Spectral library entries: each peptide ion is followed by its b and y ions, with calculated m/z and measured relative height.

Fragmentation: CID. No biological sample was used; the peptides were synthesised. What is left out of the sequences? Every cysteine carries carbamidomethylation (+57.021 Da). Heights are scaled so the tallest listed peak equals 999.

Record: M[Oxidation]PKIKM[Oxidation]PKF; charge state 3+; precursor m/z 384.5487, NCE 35
	166.086 [227] (y1)
	269.638 [136] (y4^2+)
	307.688 [136] (b5^2+)
	333.686 [91] (y5^2+)
	373.190 [182] (b3)
	390.228 [409] (y6^2+)
	391.234 [227] (y3)
	429.732 [45] (b7^2+)
	454.275 [227] (y7^2+)
	486.274 [45] (b4)
	493.780 [318] (b8^2+)
	502.802 [999] (y8^2+)
	538.269 [91] (y4)
	614.369 [182] (b5)

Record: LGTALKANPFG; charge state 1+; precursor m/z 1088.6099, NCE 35
	343.198 [20] (b4)
	456.282 [70] (b5)
	584.377 [80] (b6)
	633.336 [130] (y6)
	655.414 [270] (b7)
	746.420 [150] (y7)
	769.457 [999] (b8)
	817.457 [50] (y8)
	866.509 [90] (b9)
	918.504 [50] (y9)
	1013.578 [310] (b10)

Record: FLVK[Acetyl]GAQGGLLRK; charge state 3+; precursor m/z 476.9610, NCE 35
	261.160 [130] (b2)
	322.216 [10] (y6^2+)
	360.228 [20] (b3)
	450.751 [160] (b9^2+)
	530.334 [20] (b4)
	535.327 [290] (y10^2+)
	584.862 [999] (y11^2+)
	586.404 [10] (y5)
	641.404 [60] (y12^2+)
	641.885 [30] (b12^2+)
	643.425 [10] (y6)